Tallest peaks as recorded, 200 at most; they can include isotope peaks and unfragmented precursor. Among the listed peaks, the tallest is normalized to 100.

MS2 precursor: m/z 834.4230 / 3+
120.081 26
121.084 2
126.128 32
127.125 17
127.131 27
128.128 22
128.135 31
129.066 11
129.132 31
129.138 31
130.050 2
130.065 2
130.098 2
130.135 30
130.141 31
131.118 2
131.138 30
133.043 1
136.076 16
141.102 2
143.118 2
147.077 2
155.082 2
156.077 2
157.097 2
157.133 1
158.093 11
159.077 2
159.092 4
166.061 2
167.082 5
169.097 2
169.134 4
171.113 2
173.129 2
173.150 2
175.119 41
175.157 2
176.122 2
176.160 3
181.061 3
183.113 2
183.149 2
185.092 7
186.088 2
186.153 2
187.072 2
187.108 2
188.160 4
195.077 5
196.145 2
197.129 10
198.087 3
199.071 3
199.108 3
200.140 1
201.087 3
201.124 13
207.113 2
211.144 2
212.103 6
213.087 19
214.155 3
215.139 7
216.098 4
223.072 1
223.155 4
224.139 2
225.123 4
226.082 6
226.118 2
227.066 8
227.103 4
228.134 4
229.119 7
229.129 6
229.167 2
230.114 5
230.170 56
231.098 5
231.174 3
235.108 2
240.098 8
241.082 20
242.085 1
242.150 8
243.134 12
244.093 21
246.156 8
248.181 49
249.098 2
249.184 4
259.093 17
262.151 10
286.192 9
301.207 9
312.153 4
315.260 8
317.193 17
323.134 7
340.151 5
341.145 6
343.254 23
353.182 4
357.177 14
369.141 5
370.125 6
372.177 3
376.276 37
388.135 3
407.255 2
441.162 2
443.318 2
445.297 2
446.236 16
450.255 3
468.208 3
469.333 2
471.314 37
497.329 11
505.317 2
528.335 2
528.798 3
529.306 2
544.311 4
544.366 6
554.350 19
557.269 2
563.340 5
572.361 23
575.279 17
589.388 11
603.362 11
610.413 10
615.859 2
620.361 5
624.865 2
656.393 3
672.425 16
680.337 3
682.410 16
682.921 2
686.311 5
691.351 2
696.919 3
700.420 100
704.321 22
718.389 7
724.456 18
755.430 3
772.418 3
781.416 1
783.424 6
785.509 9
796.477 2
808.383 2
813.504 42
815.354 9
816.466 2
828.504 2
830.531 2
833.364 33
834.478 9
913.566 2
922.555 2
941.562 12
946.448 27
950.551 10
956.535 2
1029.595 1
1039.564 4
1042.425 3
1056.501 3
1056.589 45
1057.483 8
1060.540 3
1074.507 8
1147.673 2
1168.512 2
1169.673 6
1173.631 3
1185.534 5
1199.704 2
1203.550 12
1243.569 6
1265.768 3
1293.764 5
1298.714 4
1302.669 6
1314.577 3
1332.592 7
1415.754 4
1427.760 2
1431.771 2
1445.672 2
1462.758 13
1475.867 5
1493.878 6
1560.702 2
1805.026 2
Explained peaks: {"126.128": "reporter", "127.125": "reporter", "127.131": "reporter", "128.128": "reporter", "128.135": "reporter", "129.132": "reporter", "129.138": "reporter", "130.135": "reporter", "130.141": "reporter", "131.138": "reporter", "158.093": "y1-NH3", "175.119": "y1", "176.122": "y1 13C", "229.129": "y2-NH3", "230.170": "whole tag", "231.174": "whole tag 13C", "246.156": "y2", "315.260": "a1", "317.193": "y3", "343.254": "b1", "357.177": "internal N[Deamidated]IQ", "370.125": "internal EEE-H2O", "372.177": "internal LEE", "388.135": "internal EEE", "446.236": "y4", "557.269": "y5-H2O", "575.279": "y5", "686.311": "y6-H2O", "704.321": "y6", "815.354": "y7-H2O", "946.448": "y8", "1056.501": "y9-H2O", "1057.483": "y9-NH3", "1074.507": "y9", "1169.673": "b8", "1185.534": "y10-H2O", "1203.550": "y10", "1298.714": "b9", "1314.577": "y11-H2O", "1332.592": "y11", "1427.760": "b10", "1445.672": "y12", "1560.702": "y13"}
What it could be:
1. [TMT6plex]-LELN[Deamidated]IQDLEEQLEEEEAAR [probable, 95%]
Elemental formula: C103[13C]4H174N25[15N]O42
Calculated mass: 2500.2383 Da
Mass error: +3.5 ppm
Explained intensity: 36%
Backbone bonds with an ion: 13 of 18
Measured neutral mass: 2500.247 Da
Order taken from the database: E2-Q6, L12-E13

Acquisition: Sample details: organism: Eulimnogammarus cyaneus; material: whole body; mixed conditions: heat shock (24.6 °C, 24 h), control 6 °C before and after exposition, pooled reference. Digestion enzyme: trypsin. The mass spectrometer used for acquisition was Q Exactive. Where isotope peaks gave a fragment's charge, it was converted to its singly charged m/z.